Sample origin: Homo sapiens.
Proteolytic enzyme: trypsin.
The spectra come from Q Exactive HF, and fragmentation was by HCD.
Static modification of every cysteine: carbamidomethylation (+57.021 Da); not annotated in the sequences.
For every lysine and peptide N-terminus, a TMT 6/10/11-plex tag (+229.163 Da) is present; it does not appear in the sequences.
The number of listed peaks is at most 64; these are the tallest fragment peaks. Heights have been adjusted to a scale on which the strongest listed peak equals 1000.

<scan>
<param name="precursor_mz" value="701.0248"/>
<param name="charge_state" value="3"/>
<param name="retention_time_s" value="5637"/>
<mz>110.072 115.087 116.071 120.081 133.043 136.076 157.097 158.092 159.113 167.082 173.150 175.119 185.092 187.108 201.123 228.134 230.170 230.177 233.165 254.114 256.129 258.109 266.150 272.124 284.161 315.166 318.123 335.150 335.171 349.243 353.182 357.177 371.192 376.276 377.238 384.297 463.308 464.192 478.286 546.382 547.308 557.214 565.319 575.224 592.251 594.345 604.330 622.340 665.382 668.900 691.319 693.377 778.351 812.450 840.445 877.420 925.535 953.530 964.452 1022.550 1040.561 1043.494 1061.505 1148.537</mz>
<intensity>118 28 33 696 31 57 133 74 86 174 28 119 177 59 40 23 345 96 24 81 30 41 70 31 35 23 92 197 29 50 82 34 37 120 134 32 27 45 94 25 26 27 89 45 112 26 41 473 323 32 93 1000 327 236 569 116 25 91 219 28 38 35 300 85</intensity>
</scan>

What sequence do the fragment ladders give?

The precursor is at m/z 701.0248, its charge is 3+, and its neutral mass is 2100.053 Da.

y ions: C-terminus first, starting mass water plus a proton (19.018):
y1 175.119: +156.101 = R
y2 335.150: +160.031 = C(+57.02)
y3 464.192: +129.042 = E
y4 592.251: +128.059 = Q
y5 691.319: +99.068 = V
y6 778.351: +87.032 = S
y7 877.420: +99.069 = V
y8 964.452: +87.032 = S
y9 1061.505: +97.053 = P
y10 1148.537: +87.032 = S
What remains between the final y ion and the whole peptide (MH+)? 952.52 = a gap that this step does not resolve

The b-ion series, read from the N-terminus, with a start of 1.007 (one proton):
b1 377.238: +376.231 = F with the terminal +229.16
b2 478.286: +101.048 = T
b3 565.319: +87.033 = S
b4 622.340: +57.021 = G
b5 693.377: +71.037 = A
b6 840.445: +147.068 = F
b7 953.530: +113.085 = L/I
b8 1040.561: +87.031 = S

FTSGAFLSPSVSVQECR is the matched peptide, and its calculated mass is 2100.051 Da. The steps do not tell L from I, so the letters chosen there are not shown by the ladders.

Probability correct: 99%
Assignments:
120.081 imm. F
133.043 imm. C(cam)
157.097 SP-CO internal
158.092 y1-NH3
159.113 SV-CO internal
167.082 SP-H2O internal
175.119 y1
185.092 SP internal
187.108 SV internal
201.123 LS internal
228.134 VQ internal
230.170 cleaved tag
254.114 SPS-H2O internal
258.109 QE internal
266.150 PSV-H2O internal
272.124 SPS internal
284.161 PSV internal
315.166 SVQ internal
318.123 y2-NH3
335.150 y2
349.243 a1
357.177 VQE internal
371.192 SPSV internal
377.238 b1
464.192 y3
478.286 b2
547.308 b3-H2O
565.319 b3
575.224 y4-NH3
592.251 y4
594.345 a4
604.330 b4-H2O
622.340 b4
665.382 a5
691.319 y5
693.377 b5
778.351 y6
812.450 a6
840.445 b6
877.420 y7
925.535 a7
953.530 b7
964.452 y8
1022.550 b8-H2O
1040.561 b8
1043.494 y9-H2O
1061.505 y9
1148.537 y10